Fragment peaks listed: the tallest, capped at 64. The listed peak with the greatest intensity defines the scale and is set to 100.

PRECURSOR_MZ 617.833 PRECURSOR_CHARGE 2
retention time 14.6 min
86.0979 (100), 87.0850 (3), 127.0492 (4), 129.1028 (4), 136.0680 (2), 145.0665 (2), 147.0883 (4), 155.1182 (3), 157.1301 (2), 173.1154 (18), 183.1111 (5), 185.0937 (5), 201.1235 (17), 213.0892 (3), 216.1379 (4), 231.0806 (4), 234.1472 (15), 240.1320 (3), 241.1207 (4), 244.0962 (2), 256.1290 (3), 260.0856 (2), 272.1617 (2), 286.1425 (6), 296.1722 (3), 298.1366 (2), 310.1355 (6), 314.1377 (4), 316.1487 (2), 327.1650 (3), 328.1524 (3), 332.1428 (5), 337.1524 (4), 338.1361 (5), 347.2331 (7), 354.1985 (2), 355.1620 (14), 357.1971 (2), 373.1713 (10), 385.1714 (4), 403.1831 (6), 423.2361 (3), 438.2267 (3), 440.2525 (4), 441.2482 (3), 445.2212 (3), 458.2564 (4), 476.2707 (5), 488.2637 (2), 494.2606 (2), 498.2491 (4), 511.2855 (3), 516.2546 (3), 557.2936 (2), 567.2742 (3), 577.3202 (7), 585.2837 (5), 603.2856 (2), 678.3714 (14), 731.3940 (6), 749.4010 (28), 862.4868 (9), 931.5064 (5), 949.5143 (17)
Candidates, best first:
  GDISLATTEISK	0.99
Modifications: none; Bonds covered: 8 of 11; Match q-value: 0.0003; Residues whose order the peaks leave open: G1-I3, S11-K12
Matched peaks: immonium L/I 86.0979, y7 749.4010, IS internal 201.1235, y9 949.5143, y2 234.1472, y6 678.3714, b4-H2O 355.1620, b4 373.1713, y8 862.4868, y3 347.2331, y5 577.3202, b3 286.1425, y7-H2O 731.3940, ATTE internal 403.1831, y4 476.2707, IS-H2O internal 183.1111, TTE internal 332.1428, y9-H2O 931.5064, y1-H2O 129.1028, TTE-H2O internal 314.1377, y4-H2O 458.2564, y2-H2O 216.1379, y8-NH3++ 423.2361, SLA internal 272.1617, DIS-H2O internal 298.1366, b6 557.2936, DIS internal 316.1487, a2 145.0665

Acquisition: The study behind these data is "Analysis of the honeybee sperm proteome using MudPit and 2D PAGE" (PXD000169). Sample species: Apis mellifera. Recorded for this sample: material: sperm; time: adult male, 2-3 weeks after emergence; method: MudPIT, strong cation exchange then C18, Agilent QTOF. Digestion of the proteins employed trypsin.